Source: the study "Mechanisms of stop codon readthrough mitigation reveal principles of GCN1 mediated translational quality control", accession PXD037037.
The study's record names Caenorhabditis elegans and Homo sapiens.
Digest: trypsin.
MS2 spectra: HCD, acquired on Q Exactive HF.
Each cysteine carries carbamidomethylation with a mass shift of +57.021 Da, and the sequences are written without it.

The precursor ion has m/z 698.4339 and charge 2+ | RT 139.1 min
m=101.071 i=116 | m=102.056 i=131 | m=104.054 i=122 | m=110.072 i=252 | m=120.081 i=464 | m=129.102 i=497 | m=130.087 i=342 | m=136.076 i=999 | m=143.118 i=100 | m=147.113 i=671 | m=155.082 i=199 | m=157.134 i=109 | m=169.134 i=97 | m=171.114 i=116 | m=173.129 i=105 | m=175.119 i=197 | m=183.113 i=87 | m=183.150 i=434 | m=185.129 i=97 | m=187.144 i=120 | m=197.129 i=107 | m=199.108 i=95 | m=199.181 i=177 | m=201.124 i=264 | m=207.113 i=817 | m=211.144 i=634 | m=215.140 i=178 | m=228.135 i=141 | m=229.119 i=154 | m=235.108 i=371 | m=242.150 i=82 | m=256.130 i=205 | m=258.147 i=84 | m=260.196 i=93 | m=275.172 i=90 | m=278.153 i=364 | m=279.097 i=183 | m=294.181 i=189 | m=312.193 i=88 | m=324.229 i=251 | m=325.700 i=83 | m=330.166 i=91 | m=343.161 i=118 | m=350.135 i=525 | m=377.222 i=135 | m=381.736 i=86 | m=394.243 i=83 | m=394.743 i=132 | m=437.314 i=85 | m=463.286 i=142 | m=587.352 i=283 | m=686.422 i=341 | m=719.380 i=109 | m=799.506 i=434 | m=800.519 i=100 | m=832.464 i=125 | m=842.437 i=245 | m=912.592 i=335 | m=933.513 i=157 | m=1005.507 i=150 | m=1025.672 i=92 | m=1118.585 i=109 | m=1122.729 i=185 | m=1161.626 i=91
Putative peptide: ATTPLIIVGAQALK (confidence 0.99)
Mods: none | Elemental formula: C64H114N16O18 | Calculated monoisotopic mass: 1394.8497 Da | Explained intensity: 32% | Bond coverage: 8 of 13 | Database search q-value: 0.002 | Neutral mass: 1394.853 Da | Specificity: one end was not made by the enzyme | Residues the ladder does not order: A1-T3, G9-A12
Peak annotations:
m/z 101.07: imm Q
m/z 129.10: y1-H2O
m/z 130.09: y1-NH3
m/z 147.11: y1
m/z 155.08: b2-H2O
m/z 228.14: internal-VGA
m/z 256.13: b3-H2O
m/z 260.20: y2
m/z 294.18: internal-TPL-H2O
m/z 312.19: internal-TPL
m/z 324.23: internal-PLI
m/z 437.31: internal-PLII
m/z 587.35: y6
m/z 686.42: y7
m/z 799.51: y8
m/z 912.59: y9
m/z 1025.67: y10
m/z 1122.73: y11